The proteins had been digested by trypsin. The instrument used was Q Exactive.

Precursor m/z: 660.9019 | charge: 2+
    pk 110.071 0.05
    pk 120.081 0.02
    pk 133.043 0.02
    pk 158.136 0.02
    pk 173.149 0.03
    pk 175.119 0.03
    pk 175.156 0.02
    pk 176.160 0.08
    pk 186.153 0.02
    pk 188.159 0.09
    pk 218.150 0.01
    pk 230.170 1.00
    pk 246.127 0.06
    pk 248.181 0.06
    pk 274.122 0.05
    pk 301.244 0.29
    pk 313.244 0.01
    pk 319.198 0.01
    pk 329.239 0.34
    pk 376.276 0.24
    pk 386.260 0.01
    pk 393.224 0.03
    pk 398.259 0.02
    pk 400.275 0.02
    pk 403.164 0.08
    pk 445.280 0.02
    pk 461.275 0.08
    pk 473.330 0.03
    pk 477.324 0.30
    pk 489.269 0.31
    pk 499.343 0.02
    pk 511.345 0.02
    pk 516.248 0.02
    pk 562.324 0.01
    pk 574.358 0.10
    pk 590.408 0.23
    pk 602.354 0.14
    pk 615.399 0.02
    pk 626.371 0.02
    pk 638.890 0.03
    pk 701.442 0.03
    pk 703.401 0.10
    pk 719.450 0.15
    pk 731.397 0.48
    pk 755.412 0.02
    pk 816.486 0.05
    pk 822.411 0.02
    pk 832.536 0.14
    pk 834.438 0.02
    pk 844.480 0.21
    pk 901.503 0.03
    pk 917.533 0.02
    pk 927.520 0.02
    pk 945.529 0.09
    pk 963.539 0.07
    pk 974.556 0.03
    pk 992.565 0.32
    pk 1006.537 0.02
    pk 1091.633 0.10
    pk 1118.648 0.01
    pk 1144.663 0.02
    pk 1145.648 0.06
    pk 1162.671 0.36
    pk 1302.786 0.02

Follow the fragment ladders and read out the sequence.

For precursor m/z 660.9019 and charge 2+: neutral mass 1319.789 Da.

y series, C-terminal end first, starting from the mass of water plus a proton (19.018):
y1 376.276: +357.258 = K(+229.16)
y2 477.324: +101.048 = T
y3 590.408: +113.084 = L/I
y4 719.450: +129.042 = E
y5 832.536: +113.086 = L/I
y6 992.565: +160.029 = C(+57.02)
Delta (MH+ - last y): 328.23 = V with the terminal +229.16

For the b series, read from the N-terminus and start from a proton (1.007):
b1 329.239: +328.232 = V with the terminal +229.16
b2 489.269: +160.030 = C(+57.02)
b3 602.354: +113.085 = L/I
b4 731.397: +129.043 = E
b5 844.480: +113.083 = L/I
b6 945.529: +101.049 = T
The last b ion falls 357.26 short of MH+ minus water, which corresponds to K(+229.16)

The peptide [TMT6plex]-VC[Carbamidomethyl]LELTK[TMT6plex] is the match, with a theoretical mass of 1319.789 Da. Note that the steps do not separate L from I.

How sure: 0.99
Peaks accounted for: 133.043 -> imm. C(cam) | 230.170 -> cleaved tag | 246.127 -> internal C[Carbamidomethyl]L-CO | 274.122 -> internal C[Carbamidomethyl]L | 301.244 -> a1 | 329.239 -> b1 | 376.276 -> y1 | 403.164 -> internal C[Carbamidomethyl]LE | 461.275 -> a2 | 477.324 -> y2 | 489.269 -> b2 | 516.248 -> internal C[Carbamidomethyl]LEL | 574.358 -> a3 | 590.408 -> y3 | 602.354 -> b3 | 701.442 -> y4-H2O | 703.401 -> a4 | 719.450 -> y4 | 731.397 -> b4 | 816.486 -> a5 | 832.536 -> y5 | 844.480 -> b5 | 917.533 -> a6 | 927.520 -> b6-H2O | 945.529 -> b6 | 974.556 -> y6-H2O | 992.565 -> y6